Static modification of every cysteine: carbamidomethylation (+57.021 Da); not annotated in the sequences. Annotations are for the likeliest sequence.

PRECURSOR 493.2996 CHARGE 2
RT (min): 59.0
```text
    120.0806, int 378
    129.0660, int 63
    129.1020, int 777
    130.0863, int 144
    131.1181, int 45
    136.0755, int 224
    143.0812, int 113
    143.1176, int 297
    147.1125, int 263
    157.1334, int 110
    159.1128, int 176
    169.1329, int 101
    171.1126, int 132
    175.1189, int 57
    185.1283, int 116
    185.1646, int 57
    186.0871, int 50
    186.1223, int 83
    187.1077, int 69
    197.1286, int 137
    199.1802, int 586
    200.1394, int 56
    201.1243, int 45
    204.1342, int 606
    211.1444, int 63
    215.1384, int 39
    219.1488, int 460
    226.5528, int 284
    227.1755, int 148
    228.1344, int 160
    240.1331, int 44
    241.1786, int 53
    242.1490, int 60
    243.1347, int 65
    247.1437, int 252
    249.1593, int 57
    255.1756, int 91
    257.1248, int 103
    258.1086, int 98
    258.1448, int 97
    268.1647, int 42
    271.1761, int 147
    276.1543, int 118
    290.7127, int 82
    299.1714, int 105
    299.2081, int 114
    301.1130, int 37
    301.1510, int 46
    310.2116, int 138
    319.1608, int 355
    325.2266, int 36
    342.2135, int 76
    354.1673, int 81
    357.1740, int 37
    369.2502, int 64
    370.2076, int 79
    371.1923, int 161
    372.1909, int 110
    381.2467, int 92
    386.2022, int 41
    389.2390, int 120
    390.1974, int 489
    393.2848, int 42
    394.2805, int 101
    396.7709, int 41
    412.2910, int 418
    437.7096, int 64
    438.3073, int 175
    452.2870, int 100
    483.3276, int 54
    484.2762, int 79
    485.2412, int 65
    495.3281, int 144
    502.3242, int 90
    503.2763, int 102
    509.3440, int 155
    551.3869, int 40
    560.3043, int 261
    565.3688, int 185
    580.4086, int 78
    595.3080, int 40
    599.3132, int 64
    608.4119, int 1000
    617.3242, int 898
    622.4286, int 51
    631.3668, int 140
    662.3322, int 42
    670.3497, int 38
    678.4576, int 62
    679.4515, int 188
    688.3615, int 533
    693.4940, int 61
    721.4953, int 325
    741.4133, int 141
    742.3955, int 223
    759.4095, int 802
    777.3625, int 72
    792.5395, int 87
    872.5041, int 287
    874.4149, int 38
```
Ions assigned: {"y1-H2O": 129.1020, "y1-NH3": 130.0863, "y1": 147.1125, "a2": 199.1802, "b2": 227.1755, "y2-H2O": 258.1448, "y2": 276.1543, "y3": 389.2390, "b4": 484.2762, "y4": 502.3242, "y5": 631.3668, "y6-H2O": 741.4133, "y6-NH3": 742.3955, "y7": 872.5041}
Peptide: ILQELLEK
P(correct): 0.99
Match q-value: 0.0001; Source protein: Ribonuclease R (rnr, H9UB40); Residues: 500-507; Species: Fervidobacterium pennivorans; Order not fixed by the main ion series: none
Probably mixed in: AVKIPVIAAGGIADGK (3+, m/z 493.97): b2 171.1126, y2 204.1342, b3 299.2081, y3 319.1608, y4 390.1974, b4 412.2910, b5 509.3440, y6 560.3043, b6 608.4119, y7 617.3242, y8 688.3615, b7 721.4953

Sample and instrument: The sample under study is from Fervidobacterium pennivorans DSM 9078. Experimental condition: strain: DSM 9078; genome: CP003260. The peptides come from proteins digested with trypsin. The experiment used Orbitrap Exploris 480 as its mass spectrometer.